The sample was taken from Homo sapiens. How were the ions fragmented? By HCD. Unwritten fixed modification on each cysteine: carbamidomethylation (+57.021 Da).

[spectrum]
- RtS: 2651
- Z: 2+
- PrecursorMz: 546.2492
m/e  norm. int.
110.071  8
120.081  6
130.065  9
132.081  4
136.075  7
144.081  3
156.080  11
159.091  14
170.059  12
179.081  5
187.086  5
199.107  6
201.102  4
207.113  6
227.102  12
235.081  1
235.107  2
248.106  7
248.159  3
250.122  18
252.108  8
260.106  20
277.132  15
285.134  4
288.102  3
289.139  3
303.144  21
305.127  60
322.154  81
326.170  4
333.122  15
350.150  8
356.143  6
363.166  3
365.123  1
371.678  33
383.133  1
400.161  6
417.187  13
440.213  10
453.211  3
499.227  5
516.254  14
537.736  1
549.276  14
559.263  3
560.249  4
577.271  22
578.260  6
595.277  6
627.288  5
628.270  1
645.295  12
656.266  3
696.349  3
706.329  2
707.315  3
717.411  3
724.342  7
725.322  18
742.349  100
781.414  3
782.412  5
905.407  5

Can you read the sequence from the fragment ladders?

The precursor's neutral mass is 1090.484 Da, given m/z 546.2492 and charge 2+.

Series: y; read from: C-terminus; start: water plus a proton (19.018):
y2 303.144: +284.126 = possibly F + H (order not shown)
y3 417.187: +114.043 = N
y4 516.254: +99.067 = V
y5 645.295: +129.041 = E
y6 742.349: +97.054 = P
y7 905.407: +163.058 = Y
The whole peptide (MH+) lies 186.08 above the last y ion, matching W

These steps get as far as WYPEVN<284.126>, leaving the gaps open.

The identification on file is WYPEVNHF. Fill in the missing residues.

284.126 = HF (calculated 284.127)
Peptide mass: 1090.487 Da (calculated).

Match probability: 0.99
Matched peaks:
- y2, 303.144
- y3, 417.187
- y4, 516.254
- y5, 645.295
- y6, 742.349
- y6(2+), 371.678
- y7, 905.407
- y7(2+), 453.211
- b2, 350.150
- y2-18, 285.134
- y3-17, 400.161
- y4-17, 499.227
- y5-18, 627.288
- y5-17, 628.270
- y6-18, 724.342
- y6-17, 725.322
- y6-17(2+), 363.166
- a2, 322.154
- parent-17(2+), 537.736
- int. PE-28, 199.107
- int. PE, 227.102
- int. NH, 252.108
- int. PEV, 326.170
- int. PEVN, 440.213
- int. PEVNH, 577.271
- imm. H, 110.071
- imm. F, 120.081
- imm. Y, 136.075
- imm. W, 159.091